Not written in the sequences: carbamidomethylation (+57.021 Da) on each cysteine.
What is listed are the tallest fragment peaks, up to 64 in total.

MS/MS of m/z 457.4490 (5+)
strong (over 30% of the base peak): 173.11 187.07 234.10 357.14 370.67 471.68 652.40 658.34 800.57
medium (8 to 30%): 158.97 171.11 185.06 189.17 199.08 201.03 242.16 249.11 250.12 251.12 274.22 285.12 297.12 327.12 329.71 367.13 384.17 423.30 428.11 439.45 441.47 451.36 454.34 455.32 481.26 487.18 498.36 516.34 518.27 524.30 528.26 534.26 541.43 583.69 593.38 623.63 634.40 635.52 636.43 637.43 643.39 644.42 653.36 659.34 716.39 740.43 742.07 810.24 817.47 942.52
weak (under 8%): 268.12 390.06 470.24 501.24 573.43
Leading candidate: DVSLLHK(+8.01)PTTQISDFHVATR(+10.01) (99%)
Formula: C88[13C]12H161N23[15N]6O31; Error: -2.3 ppm; Cleavages seen: 7 of 19; Residues whose order the peaks leave open: D1-H6, P8-I12, S13-D14, H16-V17, A18-T19
Marked peaks:
m/z 185.06: y1
m/z 187.07: a2
m/z 268.12: y2-H2O
m/z 274.22: a3
m/z 357.14: y3
m/z 370.67: y6^2
m/z 471.68: y8^2
m/z 528.26: b5 or y9^2
m/z 593.38: y5
m/z 740.43: y6
m/z 742.07: y13^2
m/z 810.24: y14^2
m/z 942.52: y8

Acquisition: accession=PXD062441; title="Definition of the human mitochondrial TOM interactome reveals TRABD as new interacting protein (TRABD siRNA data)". The sample under study is from Homo sapiens. Experimental condition: strain: HEK293 Flp-In T-REx; material: whole cell lysate; medium: SILAC DMEM high glucose with 10% dialyzed FBS; time: 72 h after siRNA transfection; silac mix: TRABD siRNA versus non-targeting siRNA. Peptides were generated by digestion with trypsin. Acquired on Orbitrap Ascend with HCD. MS2 resolution: low (0.5 m/z tolerance).